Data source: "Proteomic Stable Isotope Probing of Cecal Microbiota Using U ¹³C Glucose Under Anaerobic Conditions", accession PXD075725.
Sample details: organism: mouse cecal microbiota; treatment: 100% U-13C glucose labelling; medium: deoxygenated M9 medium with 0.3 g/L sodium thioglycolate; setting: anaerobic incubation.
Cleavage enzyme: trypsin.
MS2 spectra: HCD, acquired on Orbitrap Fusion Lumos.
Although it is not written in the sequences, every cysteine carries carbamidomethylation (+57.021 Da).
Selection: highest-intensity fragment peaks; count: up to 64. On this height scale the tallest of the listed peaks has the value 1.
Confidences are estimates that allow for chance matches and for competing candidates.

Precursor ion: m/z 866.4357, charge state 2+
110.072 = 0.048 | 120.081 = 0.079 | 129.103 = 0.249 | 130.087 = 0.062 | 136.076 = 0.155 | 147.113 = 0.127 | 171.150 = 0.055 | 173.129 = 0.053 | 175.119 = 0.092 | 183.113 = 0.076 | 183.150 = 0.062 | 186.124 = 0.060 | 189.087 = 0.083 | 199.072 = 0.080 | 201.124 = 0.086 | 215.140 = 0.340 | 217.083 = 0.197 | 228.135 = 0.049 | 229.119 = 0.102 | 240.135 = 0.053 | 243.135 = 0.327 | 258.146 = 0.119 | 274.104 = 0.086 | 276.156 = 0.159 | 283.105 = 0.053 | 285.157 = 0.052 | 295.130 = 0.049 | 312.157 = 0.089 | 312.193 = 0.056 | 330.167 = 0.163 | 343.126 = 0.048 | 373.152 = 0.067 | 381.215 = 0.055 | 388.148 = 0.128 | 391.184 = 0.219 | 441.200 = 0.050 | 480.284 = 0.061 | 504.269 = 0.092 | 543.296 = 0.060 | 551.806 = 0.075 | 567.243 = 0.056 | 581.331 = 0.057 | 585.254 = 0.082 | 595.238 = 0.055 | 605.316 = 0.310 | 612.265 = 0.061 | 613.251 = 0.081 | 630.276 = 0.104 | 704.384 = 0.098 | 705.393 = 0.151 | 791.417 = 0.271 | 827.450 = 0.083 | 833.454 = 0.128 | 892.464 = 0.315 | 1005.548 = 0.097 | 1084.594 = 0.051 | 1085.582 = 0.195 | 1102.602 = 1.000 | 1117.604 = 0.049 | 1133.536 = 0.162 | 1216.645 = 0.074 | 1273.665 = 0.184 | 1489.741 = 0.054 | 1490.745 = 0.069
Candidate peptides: {"LESEGNPLTSVTIDEK": 0.99}
Chemical formula: C73H122N18O30; Monoisotopic mass: 1730.8574 Da; Precursor mass error: -0.3 ppm; Observed mass: 1730.857 Da; Order taken from the database: L1-E2
Fragment ions: 129.103 is y1-H2O, 130.087 is y1-NH3, 147.113 is y1, 173.129 is internal VT-CO, 183.113 is internal VT-H2O, 189.087 is internal TS, 199.072 is internal ES-H2O, 201.124 is internal VT, 215.140 is a2, 217.083 is internal ES, 229.119 is internal ID, 243.135 is b2, 258.146 is y2-H2O, 274.104 is internal SEG, 276.156 is y2, 312.157 is b3-H2O, 312.193 is internal PLT, 330.167 is b3, 388.148 is internal SEGN, 391.184 is y3, 441.200 is b4-H2O, 504.269 is y4, 543.296 is y10-NH3(2+), 551.806 is y10(2+), 605.316 is y5, 612.265 is b6-H2O, 613.251 is b6-NH3, 630.276 is b6, 704.384 is y6, 791.417 is y7, 892.464 is y8, 1005.548 is y9, 1084.594 is y10-H2O, 1085.582 is y10-NH3, 1102.602 is y10, 1216.645 is y11, 1273.665 is y12, 1489.741 is y14, 1490.745 is y14 13C